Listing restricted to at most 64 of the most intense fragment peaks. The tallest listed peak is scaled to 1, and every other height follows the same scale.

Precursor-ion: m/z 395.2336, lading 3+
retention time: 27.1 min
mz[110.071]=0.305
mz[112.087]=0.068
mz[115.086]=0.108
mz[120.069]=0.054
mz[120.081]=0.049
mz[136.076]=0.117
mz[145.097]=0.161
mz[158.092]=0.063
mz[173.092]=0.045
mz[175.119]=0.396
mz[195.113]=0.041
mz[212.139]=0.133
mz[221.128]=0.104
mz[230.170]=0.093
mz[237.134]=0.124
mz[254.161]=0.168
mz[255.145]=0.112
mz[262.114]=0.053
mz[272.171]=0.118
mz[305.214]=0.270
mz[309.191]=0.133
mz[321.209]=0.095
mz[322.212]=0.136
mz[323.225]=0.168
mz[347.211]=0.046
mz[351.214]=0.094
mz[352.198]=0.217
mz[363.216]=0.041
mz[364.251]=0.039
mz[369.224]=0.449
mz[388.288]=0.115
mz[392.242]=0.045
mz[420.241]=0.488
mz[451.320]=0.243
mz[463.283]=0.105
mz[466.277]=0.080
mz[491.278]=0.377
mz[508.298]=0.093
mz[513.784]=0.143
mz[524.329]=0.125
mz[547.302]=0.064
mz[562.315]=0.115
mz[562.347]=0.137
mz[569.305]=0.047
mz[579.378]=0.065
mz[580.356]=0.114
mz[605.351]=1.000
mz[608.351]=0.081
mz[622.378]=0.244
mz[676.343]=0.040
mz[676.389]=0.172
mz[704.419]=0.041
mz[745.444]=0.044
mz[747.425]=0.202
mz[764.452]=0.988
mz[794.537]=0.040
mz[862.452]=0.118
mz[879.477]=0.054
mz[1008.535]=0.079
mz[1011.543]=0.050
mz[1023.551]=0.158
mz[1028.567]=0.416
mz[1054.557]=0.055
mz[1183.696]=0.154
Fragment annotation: 175.119 y1; 272.171 y2; 369.224 y3; 622.378 y5; 347.211 y6^2+; 764.452 y7; 420.241 b1; 491.278 b2; 562.315 b3; 158.092 y1-NH3; 254.161 y2-H2O; 255.145 y2-NH3; 351.214 y3-H2O; 352.198 y3-NH3; 508.298 y4-NH3; 605.351 y5-NH3; 676.389 y6-NH3; 747.425 y7-NH3; 392.242 a1; 463.283 a2; 195.113 int. PP; 112.087 R-NH3 immonium; 305.214 whole tag
Putative peptide: [TMTpro]-DAAPRPPR
Posterior probability: 99%
Modified residues: a TMTpro tag on the N-terminus
Elemental formula: C45[13C]7H87N15[15N]2O14
Backbone bonds with an ion: 6 of 7
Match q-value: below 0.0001
Protein match: Protein C-mannosyl-transferase DPY19L1 (Dpy19l1, A6X919)
Protein's organism: Mus musculus

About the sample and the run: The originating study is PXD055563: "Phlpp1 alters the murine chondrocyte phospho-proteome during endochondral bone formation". The sample material stems from Mus musculus. The protease here was trypsin. MS instrument: Orbitrap Fusion Lumos.